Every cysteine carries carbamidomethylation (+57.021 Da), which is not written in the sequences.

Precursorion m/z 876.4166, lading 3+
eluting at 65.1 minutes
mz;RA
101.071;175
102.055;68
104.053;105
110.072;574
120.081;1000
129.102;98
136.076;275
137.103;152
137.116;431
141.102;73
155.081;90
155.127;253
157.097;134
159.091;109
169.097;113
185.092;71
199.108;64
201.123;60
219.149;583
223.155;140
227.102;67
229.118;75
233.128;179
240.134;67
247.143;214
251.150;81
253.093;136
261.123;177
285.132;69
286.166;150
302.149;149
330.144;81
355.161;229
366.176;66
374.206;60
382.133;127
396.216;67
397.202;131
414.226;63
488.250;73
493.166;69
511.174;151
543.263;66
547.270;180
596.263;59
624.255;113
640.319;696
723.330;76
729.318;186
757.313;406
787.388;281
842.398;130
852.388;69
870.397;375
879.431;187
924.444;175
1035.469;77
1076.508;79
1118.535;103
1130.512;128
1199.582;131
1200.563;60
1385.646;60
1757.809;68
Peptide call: FVEEDHIPYINAFQHFPEQMK(+8) [99%]
Modified residues: a heavy SILAC label on K21
Monoisotopic mass: 2626.2406 Da
Mass error: -4.8 ppm
From protein: TATA box-binding protein-associated factor RNA polymerase I subunit B (TAF1B, Q53T94)
Residues: 237-257
Precursor neutral mass: 2626.228 Da
Order taken from the database: F1-V2, E3-H6, P8-Y9, I10-A12, F13-Q14
What each peak is:
| m/z | ion |
|---|---|
| 101.071 | imm Q |
| 102.055 | imm E |
| 104.053 | imm M |
| 110.072 | imm H |
| 120.081 | imm F |
| 136.076 | imm Y |
| 137.116 | y1-H2O |
| 155.127 | y1 |
| 199.108 | int PE-CO |
| 201.123 | int VE-CO |
| 219.149 | a2 |
| 223.155 | int HI-CO |
| 227.102 | int PE |
| 229.118 | int VE |
| 233.128 | int PY-CO |
| 247.143 | b2 |
| 251.150 | int HI |
| 253.093 | int DH |
| 261.123 | int PY |
| 285.132 | int HF |
| 286.166 | y2 |
| 355.161 | int PEQ |
| 366.176 | int DHI |
| 374.206 | int IPY |
| 382.133 | int EDH |
| 396.216 | y3-H2O |
| 397.202 | y3-NH3 |
| 414.226 | y3 |
| 488.250 | int PYIN |
| 511.174 | int EEDH |
| 543.263 | y4 |
| 640.319 | y5 |
| 729.318 | a6 |
| 757.313 | b6 |
| 787.388 | y6 |
| 842.398 | a7 |
| 852.388 | b7-H2O |
| 870.397 | b7 |
| 879.431 | y14^2 |
| 924.444 | y7 |
| 1035.469 | y8-NH3 |
| 1130.512 | b9 |
| 1199.582 | y9 |

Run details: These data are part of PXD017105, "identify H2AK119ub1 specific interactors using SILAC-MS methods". The specimen is from Homo sapiens. The sample was digested using trypsin. Spectra were recorded on Q Exactive using HCD fragmentation.